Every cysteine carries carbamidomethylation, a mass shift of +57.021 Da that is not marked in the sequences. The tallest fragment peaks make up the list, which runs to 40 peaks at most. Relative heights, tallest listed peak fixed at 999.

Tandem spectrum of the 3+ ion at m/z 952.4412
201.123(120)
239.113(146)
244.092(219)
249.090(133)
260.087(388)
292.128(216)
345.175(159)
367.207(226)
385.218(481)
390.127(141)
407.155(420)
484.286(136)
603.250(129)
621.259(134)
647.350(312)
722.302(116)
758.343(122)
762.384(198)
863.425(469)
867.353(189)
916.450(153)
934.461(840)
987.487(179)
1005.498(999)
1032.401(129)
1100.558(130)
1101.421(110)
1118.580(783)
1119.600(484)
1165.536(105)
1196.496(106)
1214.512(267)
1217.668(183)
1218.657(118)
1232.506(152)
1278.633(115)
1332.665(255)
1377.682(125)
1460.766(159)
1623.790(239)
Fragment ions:
ion	m/z
y3 +HTK	385.22
y4 +V	484.29
y5 +Y	647.35
y6 +D	762.38
y7 +T	863.43
y8 +A	934.46
y9 +A	1005.50
y10 +L	1118.58
y11 +V	1217.67
y12 +D	1332.67
y14 +YQ	1623.79
b3 +SGD	260.09
b6 +ITM[+15.9949]	621.26
b7 +T	722.30
b9 +YM[+15.9949]	1032.40
b11 +SI	1232.51
y3-H2O	367.21
y8-H2O	916.45
y9-H2O	987.49
y10-H2O	1100.56
b6-H2O	603.25
b8-H2O	867.35
b10-H2O	1101.42
b11-H2O	1214.51
int SI	201.12
int HT	239.11
int QD	244.09
int TM[+15.9949]	249.09
int YQ	292.13
int YQD	407.16
Putative peptide: SGDITM[+15.9949]TYM[+15.9949]SIYQDVLAATDYVHTK (confidence 0.99)
Modified residues: oxidation on M6 and oxidation on M9; Explained intensity: 84%; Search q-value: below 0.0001; Source protein: E3.1.3.5 (MEDL_37563, A0A8S3T186); Observed mass: 2854.302 Da; Order not shown by the fragments: S1-D3, I4-M6, Y8-M9, S10-I11, Y12-Q13, H23-K25

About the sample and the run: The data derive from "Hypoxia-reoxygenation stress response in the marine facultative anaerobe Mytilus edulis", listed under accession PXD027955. Source species: Mytilus edulis. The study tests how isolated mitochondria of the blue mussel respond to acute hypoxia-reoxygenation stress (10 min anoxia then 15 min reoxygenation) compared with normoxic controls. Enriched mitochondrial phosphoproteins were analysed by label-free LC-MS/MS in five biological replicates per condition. Conditions of this sample: material: digestive gland mitochondria; extract: phosphoprotein enrichment; treatment: hypoxia-reoxygenation (10 min anoxia, 15 min reoxygenation). Protein cleavage by trypsin. Acquired on Q Exactive.